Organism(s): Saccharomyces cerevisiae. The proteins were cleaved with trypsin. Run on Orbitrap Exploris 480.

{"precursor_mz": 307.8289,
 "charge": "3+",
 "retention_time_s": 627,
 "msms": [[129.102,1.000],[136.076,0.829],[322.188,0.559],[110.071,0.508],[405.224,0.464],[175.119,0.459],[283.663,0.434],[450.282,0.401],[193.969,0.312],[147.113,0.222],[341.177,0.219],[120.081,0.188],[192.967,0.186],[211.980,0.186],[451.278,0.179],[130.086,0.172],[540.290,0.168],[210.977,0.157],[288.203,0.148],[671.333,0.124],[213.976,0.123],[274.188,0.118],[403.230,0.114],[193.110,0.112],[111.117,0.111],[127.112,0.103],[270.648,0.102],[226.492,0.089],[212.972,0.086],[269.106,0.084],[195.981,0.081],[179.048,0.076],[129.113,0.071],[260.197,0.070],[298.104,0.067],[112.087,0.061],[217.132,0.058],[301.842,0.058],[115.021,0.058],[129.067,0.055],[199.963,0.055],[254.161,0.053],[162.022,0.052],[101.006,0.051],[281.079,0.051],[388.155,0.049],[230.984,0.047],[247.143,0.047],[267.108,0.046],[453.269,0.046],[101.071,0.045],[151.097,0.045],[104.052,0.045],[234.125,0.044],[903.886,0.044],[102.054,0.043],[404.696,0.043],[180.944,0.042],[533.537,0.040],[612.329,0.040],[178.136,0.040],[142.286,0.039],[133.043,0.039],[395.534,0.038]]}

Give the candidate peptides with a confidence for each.
LHMHEVR
Confidence in the match: very strong, 99%

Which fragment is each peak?
175.12  y1
274.19  y2
403.23  y3
540.29  y4
270.65  y4++
671.33  y5
404.70  y6++
102.05  imm(E)
104.05  imm(M)
110.07  imm(H)
112.09  imm(R-NH3)
129.11  imm(R)

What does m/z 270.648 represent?
m/z 270.648 = y4++; the last 4 residues (HEVR), charge 2+.

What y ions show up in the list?
y1, y2, y3, y4, y5 and y6.